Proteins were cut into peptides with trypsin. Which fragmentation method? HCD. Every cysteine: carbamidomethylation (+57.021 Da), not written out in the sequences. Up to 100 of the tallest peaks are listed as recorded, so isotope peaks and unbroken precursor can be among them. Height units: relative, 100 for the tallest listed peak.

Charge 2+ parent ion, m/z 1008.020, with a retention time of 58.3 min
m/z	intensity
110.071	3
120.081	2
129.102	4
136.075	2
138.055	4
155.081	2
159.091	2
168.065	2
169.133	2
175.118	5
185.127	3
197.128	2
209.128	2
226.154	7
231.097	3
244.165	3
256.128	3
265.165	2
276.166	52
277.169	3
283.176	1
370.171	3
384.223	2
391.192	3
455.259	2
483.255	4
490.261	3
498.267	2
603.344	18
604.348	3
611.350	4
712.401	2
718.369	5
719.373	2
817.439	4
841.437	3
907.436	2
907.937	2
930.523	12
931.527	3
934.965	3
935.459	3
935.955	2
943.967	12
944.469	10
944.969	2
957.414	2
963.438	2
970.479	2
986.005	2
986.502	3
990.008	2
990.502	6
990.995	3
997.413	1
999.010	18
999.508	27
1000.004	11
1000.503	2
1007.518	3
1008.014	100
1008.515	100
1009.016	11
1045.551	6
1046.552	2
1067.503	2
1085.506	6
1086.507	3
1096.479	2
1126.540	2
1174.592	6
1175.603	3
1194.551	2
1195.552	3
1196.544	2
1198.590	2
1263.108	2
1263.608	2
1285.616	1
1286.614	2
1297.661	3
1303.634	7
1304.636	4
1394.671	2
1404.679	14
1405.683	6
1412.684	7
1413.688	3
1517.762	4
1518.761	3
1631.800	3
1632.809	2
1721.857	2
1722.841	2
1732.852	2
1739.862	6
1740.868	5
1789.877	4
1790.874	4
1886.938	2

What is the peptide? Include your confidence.
KPGTNLTEEDLVDIVDTR, 90%

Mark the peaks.
155.08: internal PG
175.12: y1
209.13: b2-17
226.15: b2
231.10: internal TE
256.13: internal PGT
265.17: b3-18
276.17: y2
277.17: y2 13C
283.18: b3
370.17: internal PGTN
384.22: b4
391.19: y3
483.26: internal PGTNL
490.26: y4
498.27: b5
603.34: y5
604.35: y5 13C
611.35: b6
712.40: b7
718.37: y6
719.37: y6 13C
817.44: y7
841.44: b8
930.52: y8
931.53: y8 13C
934.97: y17-18^2
935.46: y17-17^2
935.96: y17-17^2 13C
943.97: y17^2
944.47: y17^2 13C
944.97: y17^2 13C2
970.48: b9
999.01: prec-18^2
999.51: prec-17^2
1000.00: prec-17^2 13C
1000.50: prec-17^2 13C2
1008.01: prec^2
1008.52: prec^2 13C
1009.02: prec^2 13C2
1045.55: y9
1046.55: y9 13C
1067.50: b10-18
1085.51: b10
1086.51: b10 13C
1174.59: y10
1175.60: y10 13C
1198.59: b11
1285.62: y11-18
1286.61: y11-17
1297.66: b12
1303.63: y11
1304.64: y11 13C
1394.67: b13-18
1404.68: y12
1405.68: y12 13C
1412.68: b13
1413.69: b13 13C
1517.76: y13
1518.76: y13 13C
1631.80: y14
1632.81: y14 13C
1721.86: b16-18
1732.85: y15
1739.86: b16
1740.87: b16 13C
1789.88: y16
1790.87: y16 13C
1886.94: y17

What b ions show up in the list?
b2, b3, b4, b5, b6, b7, b8, b9, b10, b11, b12, b13 and b16.